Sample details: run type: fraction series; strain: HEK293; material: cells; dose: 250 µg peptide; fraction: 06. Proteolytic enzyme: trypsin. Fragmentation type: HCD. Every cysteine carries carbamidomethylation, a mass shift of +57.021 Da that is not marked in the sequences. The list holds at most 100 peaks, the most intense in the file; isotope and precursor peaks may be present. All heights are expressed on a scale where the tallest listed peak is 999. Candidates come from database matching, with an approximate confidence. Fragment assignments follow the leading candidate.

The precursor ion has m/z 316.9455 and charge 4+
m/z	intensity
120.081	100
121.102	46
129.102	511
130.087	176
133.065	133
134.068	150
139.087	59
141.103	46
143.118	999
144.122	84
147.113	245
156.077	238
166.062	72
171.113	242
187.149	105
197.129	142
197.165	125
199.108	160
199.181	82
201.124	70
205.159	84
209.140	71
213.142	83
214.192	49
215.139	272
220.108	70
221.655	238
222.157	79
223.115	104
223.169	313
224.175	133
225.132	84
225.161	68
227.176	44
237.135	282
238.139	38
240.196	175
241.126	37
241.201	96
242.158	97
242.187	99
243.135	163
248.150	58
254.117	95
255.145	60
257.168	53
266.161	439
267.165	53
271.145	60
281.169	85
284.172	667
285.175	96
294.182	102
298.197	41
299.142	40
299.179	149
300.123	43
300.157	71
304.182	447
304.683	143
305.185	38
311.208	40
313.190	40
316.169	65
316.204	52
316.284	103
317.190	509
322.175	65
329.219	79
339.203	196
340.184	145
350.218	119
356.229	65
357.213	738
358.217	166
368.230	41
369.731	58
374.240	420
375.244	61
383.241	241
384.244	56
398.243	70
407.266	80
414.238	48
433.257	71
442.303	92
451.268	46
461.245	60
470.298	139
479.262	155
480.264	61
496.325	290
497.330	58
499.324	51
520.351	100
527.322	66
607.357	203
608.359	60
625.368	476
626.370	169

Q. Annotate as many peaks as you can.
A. 147.11 [y1 +K], 284.17 [y2 +H], 383.24 [y3 +V], 496.33 [y4 +L], 625.37 [y5 +E], 313.19 [y5^2], 369.73 [y6^2 +L], 398.24 [y7^2 +G], 242.19 [b2 +KL], 357.21 [b3 +D], 470.30 [b4 +I], 527.32 [b5 +G], 129.10 [y1-18], 130.09 [y1-17], 266.16 [y2-18], 607.36 [y5-18], 304.18 [y5-18^2], 225.16 [b2-17], 339.20 [b3-18], 340.18 [b3-17], 433.26 [b8-17^2], 214.19 [a2], 329.22 [a3], 442.30 [a4], 499.32 [a5], 300.16 [internal GLE], 350.22 [internal LVH], 479.26 [internal ELVH], 267.17 [y2-18 M+1], 285.18 [y2 M+1], 304.68 [y5-18^2 M+1], 305.19 [y5-18^2 M+2], 358.22 [b3 M+1], 384.24 [y3 M+1], 480.26 [internal ELVH M+1], 497.33 [y4 M+1], 608.36 [y5-18 M+1], 626.37 [y5 M+1]

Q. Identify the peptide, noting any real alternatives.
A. KLDIGLELVHK
Conf.: 0.99

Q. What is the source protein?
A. Tudor and KH domain-containing protein (TDRKH, Q9Y2W6), residues 479 to 489.

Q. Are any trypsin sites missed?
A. 1 skipped, after K1.